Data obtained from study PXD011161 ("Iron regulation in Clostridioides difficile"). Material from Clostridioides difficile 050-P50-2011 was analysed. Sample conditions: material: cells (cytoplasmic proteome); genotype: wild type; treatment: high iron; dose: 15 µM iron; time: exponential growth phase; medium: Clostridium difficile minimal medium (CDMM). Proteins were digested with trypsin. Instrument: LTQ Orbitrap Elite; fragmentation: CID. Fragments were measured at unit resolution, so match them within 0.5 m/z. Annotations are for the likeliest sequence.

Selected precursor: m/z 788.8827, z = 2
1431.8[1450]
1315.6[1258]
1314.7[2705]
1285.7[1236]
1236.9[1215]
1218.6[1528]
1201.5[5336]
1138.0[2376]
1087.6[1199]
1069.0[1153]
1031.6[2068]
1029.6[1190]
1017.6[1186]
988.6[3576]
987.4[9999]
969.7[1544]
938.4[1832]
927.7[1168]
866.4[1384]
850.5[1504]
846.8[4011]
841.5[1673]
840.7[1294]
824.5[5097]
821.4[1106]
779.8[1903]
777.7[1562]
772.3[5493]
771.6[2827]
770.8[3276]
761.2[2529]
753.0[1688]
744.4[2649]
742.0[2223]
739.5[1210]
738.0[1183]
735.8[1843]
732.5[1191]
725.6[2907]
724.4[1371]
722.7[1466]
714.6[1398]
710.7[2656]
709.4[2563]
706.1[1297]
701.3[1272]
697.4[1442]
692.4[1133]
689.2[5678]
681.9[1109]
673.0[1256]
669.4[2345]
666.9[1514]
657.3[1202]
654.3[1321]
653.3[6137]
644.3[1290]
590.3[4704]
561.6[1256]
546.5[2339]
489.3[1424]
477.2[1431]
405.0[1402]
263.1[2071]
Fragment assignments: y(4) 489.3; y(5) +G 546.5; y(6) +Y 709.4; y(7) +D 824.5; y(8) +Y 987.4; y(10) +DV 1201.5; y(11) +I 1314.7; y(12)²⁺ +Y 739.5; b(2) +VY 263.1; b(5) +IDV 590.3; b(8) +YDY 1031.6; y(6)-NH3 692.4; b(7)-H2O 850.5; p-H2O²⁺ 779.8; y(11)+i 1315.6
Top candidate: VYIDVYDYGENVK
Match probability: 0.99
Could also be: none close
PTMs: none; Calculated monoisotopic mass: 1575.7457 Da; Mass error: +3.3 ppm; Cleavages seen: 8 of 12